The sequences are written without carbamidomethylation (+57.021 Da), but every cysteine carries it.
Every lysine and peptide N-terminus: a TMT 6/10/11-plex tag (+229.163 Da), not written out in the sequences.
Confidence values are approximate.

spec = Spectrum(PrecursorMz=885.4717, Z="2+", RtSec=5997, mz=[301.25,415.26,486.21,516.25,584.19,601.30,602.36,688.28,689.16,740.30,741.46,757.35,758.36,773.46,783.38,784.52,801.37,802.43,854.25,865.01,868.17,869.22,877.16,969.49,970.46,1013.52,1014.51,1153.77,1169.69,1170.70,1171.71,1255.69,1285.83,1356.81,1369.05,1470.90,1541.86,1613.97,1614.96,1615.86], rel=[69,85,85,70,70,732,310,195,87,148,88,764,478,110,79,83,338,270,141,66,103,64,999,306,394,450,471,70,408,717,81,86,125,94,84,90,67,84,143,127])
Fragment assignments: y4 (516.25) | y6 +QL (757.35) | y8 +PD (969.49) | y10 +SL (1169.69) | b1 +A (301.25) | b2 +N (415.26) | b3 +A (486.21) | b4 +D (601.30) | b5 +S (688.28) | b6 +L (801.37) | b8 +PD (1013.52) | y6-NH3 (740.30) | b4-NH3 (584.19) | b6-H2O (783.38) | b6-NH3 (784.52) | a6 (773.46) | b4 13C (602.36) | b5 13C (689.16) | y6-NH3 13C (741.46) | y6 13C (758.36)
First choice: ANADSLPDQLLNNR
Confidence in the match: very strong, 99%
Calculated mass: 1768.9271 Da
Explained intensity: 54%
Cleavages seen: 8 of 13
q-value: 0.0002
Protein match: asparagine--tRNA ligase (PAPYR_7293, A0ABQ8UDE5)
Precursor neutral mass: 1768.929 Da
Order not fixed by the main ion series: P7-D8, Q9-L10, L11-R14

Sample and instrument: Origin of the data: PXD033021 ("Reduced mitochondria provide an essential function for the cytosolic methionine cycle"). The biological material was derived from Paratrimastix pyriformis. For digestion, trypsin was used. How were the spectra acquired? On Orbitrap Fusion, using CID. Expect fragment mass errors of up to 0.5 m/z.